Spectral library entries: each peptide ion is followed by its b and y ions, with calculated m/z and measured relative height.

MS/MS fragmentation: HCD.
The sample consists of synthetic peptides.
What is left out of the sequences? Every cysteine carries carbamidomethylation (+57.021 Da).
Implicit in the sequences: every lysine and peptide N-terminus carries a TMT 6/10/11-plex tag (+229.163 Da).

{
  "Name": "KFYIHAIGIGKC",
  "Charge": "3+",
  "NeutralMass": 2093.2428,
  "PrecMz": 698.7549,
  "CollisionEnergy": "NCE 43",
  "ions": [[449.284,100.0,"b3^2+"],[574.355,57.0,"b5^2+"],[763.433,49.0,"y5"],[505.826,45.0,"b4^2+"],[593.328,41.0,"y3"],[897.560,37.0,"b3"],[367.752,35.0,"b2^2+"],[179.048,31.0,"y1"],[587.428,30.0,"b1"],[876.517,24.0,"y6"],[294.218,21.0,"b1^2+"],[609.874,20.0,"b6^2+"],[1010.644,20.0,"b4"],[734.497,19.0,"b2"],[947.555,14.0,"y7"],[536.306,10.0,"y2"],[706.412,9.0,"y4"],[694.926,6.0,"b8^2+"],[1084.614,6.0,"y8"],[666.416,3.0,"b7^2+"]]
}

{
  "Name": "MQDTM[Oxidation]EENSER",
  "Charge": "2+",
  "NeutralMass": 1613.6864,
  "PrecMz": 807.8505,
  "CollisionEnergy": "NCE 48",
  "ions": [[175.119,100.0,"y1"],[604.296,78.0,"b3"],[361.211,65.0,"b1"],[505.237,47.0,"y4"],[489.269,37.0,"b2"],[705.344,29.0,"b4"],[634.279,27.0,"y5"],[304.162,19.0,"y2"],[391.194,15.0,"y3"],[763.322,9.0,"y6"]]
}

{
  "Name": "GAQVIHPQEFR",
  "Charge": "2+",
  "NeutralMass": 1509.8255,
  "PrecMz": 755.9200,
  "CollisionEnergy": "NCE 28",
  "ions": [[322.187,100.0,"y2"],[676.341,91.0,"y5"],[835.499,91.0,"b6"],[698.440,73.0,"b5"],[813.400,63.0,"y6"],[585.356,57.0,"b4"],[1189.653,35.0,"b9"],[486.287,30.0,"b3"],[926.484,24.0,"y7"],[358.229,23.0,"b2"],[175.119,21.0,"y1"],[595.330,17.0,"b9^2+"],[1025.553,15.0,"y8"],[1153.611,14.0,"y9"],[1336.721,13.0,"b10"],[530.809,11.0,"b8^2+"]]
}

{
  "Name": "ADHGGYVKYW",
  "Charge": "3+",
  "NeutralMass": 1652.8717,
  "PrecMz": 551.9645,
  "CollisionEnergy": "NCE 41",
  "ions": [[416.234,100.0,"b2"],[334.172,72.0,"b5^2+"],[277.150,68.0,"b3^2+"],[305.661,60.0,"b4^2+"],[667.336,26.0,"b5"],[725.418,25.0,"y3"],[553.293,15.0,"b3"],[415.703,10.0,"b6^2+"],[610.315,10.0,"b4"],[824.487,10.0,"y4"],[830.399,9.0,"b6"],[205.097,8.0,"y1"],[301.207,7.0,"b1"],[643.867,5.0,"b8^2+"],[929.468,4.0,"b7"],[1044.572,3.0,"y6"],[368.160,2.0,"y2"],[987.550,2.0,"y5"],[1101.593,2.0,"y7"],[465.238,1.0,"b7^2+"]]
}

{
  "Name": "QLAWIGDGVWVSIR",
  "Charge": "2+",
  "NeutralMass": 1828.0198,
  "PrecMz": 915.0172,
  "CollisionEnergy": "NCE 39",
  "ions": [[358.229,100.0,"b1"],[816.473,94.0,"y7"],[542.350,71.0,"b3"],[471.313,63.0,"b2"],[175.119,56.0,"y1"],[728.429,42.0,"b4"],[841.513,19.0,"b5"],[988.521,19.0,"y9"],[1013.562,16.0,"b7"],[1101.605,16.0,"y10"],[1070.583,12.0,"b8"],[1169.652,11.0,"b9"],[375.235,10.0,"y3"],[1287.684,10.0,"y11"],[1358.722,10.0,"y12"],[660.383,9.0,"y5"],[474.303,8.0,"y4"],[1471.806,8.0,"y13"],[288.203,5.0,"y2"],[759.451,3.0,"y6"],[898.535,3.0,"b6"]]
}

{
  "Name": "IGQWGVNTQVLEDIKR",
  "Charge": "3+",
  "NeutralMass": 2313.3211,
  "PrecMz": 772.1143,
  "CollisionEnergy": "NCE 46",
  "ions": [[528.334,100.0,"b3"],[771.435,98.0,"b5"],[645.461,52.0,"y3"],[175.119,51.0,"y1"],[343.254,41.0,"b1"],[400.276,40.0,"b2"],[714.414,39.0,"b4"],[870.503,31.0,"b6"],[772.454,28.0,"y11^2+"],[323.234,26.0,"y3^2+"],[984.546,22.0,"b7"],[1002.615,21.0,"y6"],[760.488,17.0,"y4"],[1101.683,15.0,"y7"],[1444.832,13.0,"y10"],[889.530,11.0,"y5"],[380.748,10.0,"y4^2+"],[532.377,10.0,"y2"],[1085.594,8.0,"b8"],[1213.653,8.0,"b9"],[1330.789,7.0,"y9"],[1229.741,6.0,"y8"],[1600.922,6.0,"y12"],[501.811,4.0,"y6^2+"],[266.692,3.0,"y2^2+"],[445.269,3.0,"y5^2+"],[722.920,3.0,"y10^2+"],[551.345,2.0,"y7^2+"],[615.374,2.0,"y8^2+"],[665.898,2.0,"y9^2+"],[800.965,2.0,"y12^2+"],[1543.901,2.0,"y11"],[894.004,1.0,"y13^2+"]]
}

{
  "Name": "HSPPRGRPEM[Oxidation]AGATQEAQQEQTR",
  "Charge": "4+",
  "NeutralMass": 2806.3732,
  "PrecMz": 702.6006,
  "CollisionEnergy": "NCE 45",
  "ions": [[860.422,100.0,"y7"],[661.326,90.0,"y5"],[175.119,80.0,"y1"],[789.385,62.0,"y6"],[404.225,61.0,"y3"],[454.261,61.0,"b2"],[533.268,61.0,"y4"],[367.229,59.0,"b1"],[989.465,49.0,"y8"],[276.167,32.0,"y2"],[1117.523,18.0,"y9"],[415.233,14.0,"b9^3+"],[622.346,13.0,"b9^2+"],[645.308,8.0,"y11^2+"],[1218.571,8.0,"y10"],[227.634,7.0,"b2^2+"],[648.367,7.0,"b4"],[402.738,6.0,"b5^2+"],[649.993,6.0,"b16^3+"],[557.825,5.0,"b8^2+"],[1346.630,5.0,"y12"],[184.118,4.0,"b1^2+"],[564.293,4.0,"b14^3+"]]
}

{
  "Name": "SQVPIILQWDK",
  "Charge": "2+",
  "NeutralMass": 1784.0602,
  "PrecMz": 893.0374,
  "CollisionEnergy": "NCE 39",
  "ions": [[445.261,100.0,"b2"],[544.329,65.0,"b3"],[1241.745,35.0,"y8"],[376.276,31.0,"y1"],[317.202,26.0,"b1"],[754.466,17.0,"b5"],[805.441,17.0,"y4"],[867.550,15.0,"b6"],[918.525,13.0,"y5"],[1031.609,10.0,"y6"],[980.634,7.0,"b7"],[641.382,5.0,"b4"],[1144.693,2.0,"y7"],[1340.814,2.0,"y9"],[1409.799,2.0,"b10"]]
}

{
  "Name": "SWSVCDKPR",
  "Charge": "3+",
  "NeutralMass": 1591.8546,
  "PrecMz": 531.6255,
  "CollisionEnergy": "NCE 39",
  "ions": [[315.218,100.0,"y3^2+"],[590.314,37.0,"b3"],[661.352,37.0,"b7^2+"],[175.119,35.0,"y1"],[964.440,33.0,"b6"],[272.172,30.0,"y2"],[317.202,18.0,"b1"],[638.837,18.0,"y8^2+"],[709.879,16.0,"b8^2+"],[629.430,15.0,"y3"],[503.282,14.0,"b2"],[689.382,14.0,"b4"],[545.797,8.0,"y7^2+"],[372.732,7.0,"y4^2+"],[904.487,6.0,"y5"],[1090.588,5.0,"y7"],[452.747,4.0,"y5^2+"],[502.281,4.0,"y6^2+"],[849.413,3.0,"b5"],[1003.556,3.0,"y6"],[744.457,2.0,"y4"]]
}

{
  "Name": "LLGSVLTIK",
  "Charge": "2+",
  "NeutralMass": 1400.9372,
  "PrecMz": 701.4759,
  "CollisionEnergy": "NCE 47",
  "ions": [[343.254,100.0,"b1"],[600.392,72.0,"b4"],[376.276,66.0,"y1"],[699.460,38.0,"b5"],[456.338,36.0,"b2"],[513.360,32.0,"b3"],[590.407,31.0,"y3"],[489.360,28.0,"y2"],[703.492,17.0,"y4"],[812.544,17.0,"b6"],[913.592,8.0,"b7"],[946.613,7.0,"y7"],[1059.698,6.0,"y8"],[889.592,4.0,"y6"]]
}

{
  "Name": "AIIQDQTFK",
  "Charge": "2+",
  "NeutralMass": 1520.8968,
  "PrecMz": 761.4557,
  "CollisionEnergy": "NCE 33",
  "ions": [[414.291,100.0,"b2"],[770.461,84.0,"b5"],[301.207,75.0,"b1"],[527.375,59.0,"b3"],[376.276,52.0,"y1"],[995.536,42.0,"y6"],[1108.620,38.0,"y7"],[523.344,31.0,"y2"],[655.434,30.0,"b4"],[867.477,30.0,"y5"],[624.392,27.0,"y3"],[1221.704,23.0,"y8"],[898.520,15.0,"b6"],[999.567,15.0,"b7"],[1146.636,9.0,"b8"],[498.272,1.0,"y6^2+"]]
}

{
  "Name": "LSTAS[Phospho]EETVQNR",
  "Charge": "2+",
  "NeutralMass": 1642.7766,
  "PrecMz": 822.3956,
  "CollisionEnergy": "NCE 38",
  "ions": [[343.254,100.0,"b1"],[175.119,75.0,"y1"],[430.286,57.0,"b2"],[617.337,49.0,"y5"],[531.334,31.0,"b3"],[746.379,29.0,"y6"],[602.371,27.0,"b4"],[417.220,23.0,"y3"],[875.422,21.0,"y7"],[516.289,16.0,"y4"],[289.162,15.0,"y2"]]
}

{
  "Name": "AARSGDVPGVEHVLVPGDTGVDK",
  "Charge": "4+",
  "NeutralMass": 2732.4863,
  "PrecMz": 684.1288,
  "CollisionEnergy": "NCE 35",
  "ions": [[634.843,100.0,"b11^2+"],[469.251,86.0,"b12^3+"],[1017.541,55.0,"y8"],[703.373,51.0,"b12^2+"],[502.274,33.0,"b13^3+"],[376.276,21.0,"y1"],[509.274,20.0,"y8^2+"],[491.303,16.0,"y2"],[752.907,15.0,"b13^2+"],[809.449,14.0,"b14^2+"],[539.969,13.0,"b14^3+"],[748.440,13.0,"y5"],[570.322,12.0,"b10^2+"],[647.393,11.0,"y4"],[920.489,10.0,"y7"],[394.217,9.0,"b6^2+"],[520.788,7.0,"b9^2+"],[1268.680,7.0,"b11"],[787.426,6.0,"b6"],[590.371,5.0,"y3"],[1116.610,5.0,"y9"],[858.983,4.0,"b15^2+"],[863.467,4.0,"y6"],[886.494,3.0,"b7"],[1229.694,3.0,"y10"],[443.751,2.0,"b7^2+"],[558.809,2.0,"y9^2+"],[572.991,2.0,"b15^3+"],[1139.637,2.0,"b10"]]
}